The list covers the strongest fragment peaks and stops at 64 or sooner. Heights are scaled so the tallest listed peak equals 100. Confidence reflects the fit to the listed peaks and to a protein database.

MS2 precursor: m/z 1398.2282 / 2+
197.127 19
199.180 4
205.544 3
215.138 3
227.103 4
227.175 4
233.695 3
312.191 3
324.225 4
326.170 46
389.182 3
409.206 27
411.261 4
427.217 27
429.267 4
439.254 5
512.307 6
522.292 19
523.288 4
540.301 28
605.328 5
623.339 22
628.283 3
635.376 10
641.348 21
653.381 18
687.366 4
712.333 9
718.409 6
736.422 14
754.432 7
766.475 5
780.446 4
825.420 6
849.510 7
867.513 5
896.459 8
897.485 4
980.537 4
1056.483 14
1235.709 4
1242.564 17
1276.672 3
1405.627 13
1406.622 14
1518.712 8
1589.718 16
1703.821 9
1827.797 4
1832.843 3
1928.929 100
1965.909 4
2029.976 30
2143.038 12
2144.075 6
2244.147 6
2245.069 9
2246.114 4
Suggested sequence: LIPVETLTPEIALYWC(+57.02)ALC(+57.02)EYLK (high)
Mods: carbamidomethylation on C16 and carbamidomethylation on C19
Chemical formula: C131H203N27O36S2
Theoretical neutral mass: 2794.4325 Da
Precursor mass error: +3.3 ppm
Explained intensity: 70%
Measured neutral mass: 2794.442 Da
Residues the ladder does not order: V4-T6, P9-A12, E20-K23
Peak identities:
197.127,internal PV
199.180,a(2)
215.138,internal TL
227.103,internal PE
227.175,b(2)
312.191,internal LTP
324.225,b(3)
326.170,internal PVE
427.217,internal PVET
439.254,internal IPVE
540.301,internal PVETL
635.376,b(6)-H2O
641.348,internal PVETLT
653.381,b(6)
687.366,internal PEIALY
712.333,y(5)
766.475,b(7)
825.420,y(6)
849.510,b(8)-H2O
867.513,b(8)
896.459,y(7)
1056.483,y(8)
1242.564,y(9)
1405.627,y(10)
1406.622,y(10)+i
1518.712,y(11)
1928.929,y(15)
2029.976,y(16)
2143.038,y(17)
2144.075,y(17)+i
2244.147,b(19)

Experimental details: The sample derives from Homo sapiens. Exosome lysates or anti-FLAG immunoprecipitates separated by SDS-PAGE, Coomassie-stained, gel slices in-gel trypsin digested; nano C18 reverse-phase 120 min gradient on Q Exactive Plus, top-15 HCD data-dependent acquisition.